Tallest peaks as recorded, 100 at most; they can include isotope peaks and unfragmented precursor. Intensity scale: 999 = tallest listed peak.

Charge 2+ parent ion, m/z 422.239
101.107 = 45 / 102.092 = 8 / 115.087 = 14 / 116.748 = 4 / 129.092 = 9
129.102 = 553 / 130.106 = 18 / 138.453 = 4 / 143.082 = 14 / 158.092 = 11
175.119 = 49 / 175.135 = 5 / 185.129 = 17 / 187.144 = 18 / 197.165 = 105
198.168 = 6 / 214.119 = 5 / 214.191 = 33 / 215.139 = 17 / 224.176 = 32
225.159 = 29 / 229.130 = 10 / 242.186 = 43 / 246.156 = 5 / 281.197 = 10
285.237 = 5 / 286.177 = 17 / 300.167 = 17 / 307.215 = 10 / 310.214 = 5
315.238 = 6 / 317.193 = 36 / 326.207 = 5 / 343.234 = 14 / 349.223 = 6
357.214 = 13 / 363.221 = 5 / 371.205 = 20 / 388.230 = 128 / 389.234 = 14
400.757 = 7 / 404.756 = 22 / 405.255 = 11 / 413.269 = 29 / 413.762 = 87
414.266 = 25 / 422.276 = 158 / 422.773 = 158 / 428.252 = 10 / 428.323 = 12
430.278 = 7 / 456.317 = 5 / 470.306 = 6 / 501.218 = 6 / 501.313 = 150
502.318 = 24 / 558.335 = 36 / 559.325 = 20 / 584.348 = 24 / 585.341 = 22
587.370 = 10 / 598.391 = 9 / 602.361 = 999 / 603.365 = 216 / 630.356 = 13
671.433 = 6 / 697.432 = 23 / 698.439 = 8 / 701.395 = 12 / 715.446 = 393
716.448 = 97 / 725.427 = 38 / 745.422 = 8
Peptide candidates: {"AAAAELAAR": "90%"}
PTMs: none
Chemical formula: C35H62N12O12
Calculated monoisotopic mass: 842.4610 Da
Matched intensity: 5%
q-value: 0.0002
Protein's organism: Akkermansia muciniphila
Measured neutral mass: 842.463 Da
Residues the ladder does not order: none
Identified fragments:
y_1: 175.12
y_3: 317.19
y_5: 559.33
y_3-NH3: 300.17
b_2: 143.08
a_2: 115.09
y_6: 630.36
y_7: 701.40
y_1-NH3: 158.09
y_2-NH3: 229.13
y_4: 430.28
y_2: 246.16
b_3: 214.12
Likely also present: KITLAAAR, 2+, precursor 422.27. Ions: b_2 242.19, b_3 343.23, y_4 388.23, b_4 456.32, y_5 501.31, b_6 598.39, y_6 602.36, y_7 715.45

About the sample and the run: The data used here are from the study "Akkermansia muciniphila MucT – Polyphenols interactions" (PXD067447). Sample organism: Akkermansia muciniphila ATCC BAA-835. Recorded for this sample: strain: MucT (ATCC BAA-835); material: cells; medium: basal medium; treatment: vehicle control; time: 12 h. The proteins were cleaved with trypsin. Note that the data were acquired on Orbitrap Exploris 480 with HCD fragmentation.